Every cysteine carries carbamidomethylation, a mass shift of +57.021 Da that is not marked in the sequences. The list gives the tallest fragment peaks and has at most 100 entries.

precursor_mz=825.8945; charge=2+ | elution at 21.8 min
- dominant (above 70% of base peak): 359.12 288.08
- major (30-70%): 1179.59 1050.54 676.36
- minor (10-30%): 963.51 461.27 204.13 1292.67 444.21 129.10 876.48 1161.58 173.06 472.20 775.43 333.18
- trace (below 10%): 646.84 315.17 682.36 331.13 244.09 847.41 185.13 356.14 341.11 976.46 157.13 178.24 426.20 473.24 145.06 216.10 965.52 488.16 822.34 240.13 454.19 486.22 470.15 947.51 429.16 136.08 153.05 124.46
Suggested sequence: N[Deamidated]GDAIESSTVSQKEGK, probability 98%
Modifications: deamidation on N1 | Monoisotopic mass: 1649.7744 Da | Intensity explained: 88% | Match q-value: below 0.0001 | Order taken from the database: N1-G2, S11-Q12, G15-K16
Assigned peaks: [(359.12, "b4"), (288.08, "b3"), (1179.59, "y11"), (1050.54, "y10"), (676.36, "y6"), (963.51, "y9"), (461.27, "y4"), (204.13, "y2"), (1292.67, "y12"), (444.21, "a5"), (129.10, "y1-H2O"), (876.48, "y8"), (1161.58, "y11-H2O"), (173.06, "b2"), (472.20, "b5"), (775.43, "y7"), (333.18, "y3"), (646.84, "y12^2+"), (315.17, "y3-H2O"), (682.36, "y13^2+"), (331.13, "a4"), (244.09, "GDA internal"), (185.13, "AI internal"), (341.11, "b4-H2O"), (157.13, "AI-CO internal"), (473.24, "SQKE internal"), (145.06, "a2"), (216.10, "SQ internal"), (454.19, "b5-H2O")]

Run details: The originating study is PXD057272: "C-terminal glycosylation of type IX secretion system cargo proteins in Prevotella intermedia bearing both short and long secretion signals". In terms of species, the sample is from Prevotella intermedia ATCC 25611 = DSM 20706. Sample details: strain: ATCC 25611; medium: brain-heart infusion and tryptic soy broth with hemin, vitamin K and cysteine; time: 24 h growth. Protein cleavage by trypsin. Instrument for these spectra: Orbitrap Fusion Lumos.